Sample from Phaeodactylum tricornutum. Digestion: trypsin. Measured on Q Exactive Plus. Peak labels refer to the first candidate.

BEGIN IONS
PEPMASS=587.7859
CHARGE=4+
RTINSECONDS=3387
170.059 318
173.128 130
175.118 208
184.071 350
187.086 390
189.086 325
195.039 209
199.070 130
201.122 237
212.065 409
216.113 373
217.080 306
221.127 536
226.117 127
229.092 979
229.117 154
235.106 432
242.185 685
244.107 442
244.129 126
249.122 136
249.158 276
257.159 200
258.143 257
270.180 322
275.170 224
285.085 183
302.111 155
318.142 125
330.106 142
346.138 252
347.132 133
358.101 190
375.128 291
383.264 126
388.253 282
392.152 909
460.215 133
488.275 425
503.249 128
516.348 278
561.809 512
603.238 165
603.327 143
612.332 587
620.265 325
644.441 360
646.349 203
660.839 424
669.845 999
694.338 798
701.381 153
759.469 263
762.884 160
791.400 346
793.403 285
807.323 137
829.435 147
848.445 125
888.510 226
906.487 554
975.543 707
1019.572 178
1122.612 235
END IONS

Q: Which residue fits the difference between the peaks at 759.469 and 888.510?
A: The residue matching the gap of 129.041 is glutamate (E), residue mass 129.043.

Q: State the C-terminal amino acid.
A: Lysine, i.e. K.

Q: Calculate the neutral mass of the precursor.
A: 2347.114 Da; that is (m/z − 1.00728) times 4.

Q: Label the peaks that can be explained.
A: y2 at 275.170 | y3 at 388.253 | y4 at 516.348 | y5 at 644.441 | y6 at 759.469 | y7 at 888.510 | y8 at 975.543 | y8²⁺ at 488.275 | y9 at 1122.612 | y9²⁺ at 561.809 | y10²⁺ at 612.332 | y11²⁺ at 669.845 | y12²⁺ at 762.884 | y13²⁺ at 791.400 | b2 at 229.092 | b3 at 392.152 | b5 at 620.265 | y2-H2O at 257.159 | y2-NH3 at 258.143 | y10-H2O²⁺ at 603.327 | y11-H2O²⁺ at 660.839 | b2-NH3 at 212.065 | b3-NH3 at 375.128 | b5-NH3 at 603.238 | b7-NH3 at 807.323 | int(DT-CO) at 189.086 | int(DT-H2O) at 199.070 | int(LD-CO) at 201.122 | int(GW-CO) at 216.113 | int(DT) at 217.080 | int(TF-CO) at 221.127 | int(LD) at 229.117 | int(FS) at 235.106 | int(KL) at 242.185 | int(GW) at 244.107 | int(DK) at 244.129 | int(TF) at 249.122 | int(WD) at 302.111

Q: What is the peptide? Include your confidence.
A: {"NNYLDFGWDTFSEDKKLQK": "99%"}

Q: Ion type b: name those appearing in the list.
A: b2, b3 and b5.

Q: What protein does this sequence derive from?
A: Fucoxanthin-chlorophyll a-c binding protein A, chloroplastic (FCPA, Q08584), residues 148 to 166 (other genes whose proteins hold it: 1).

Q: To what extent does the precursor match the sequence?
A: A theoretical m/z of 587.7853 puts the error at +1.0 ppm.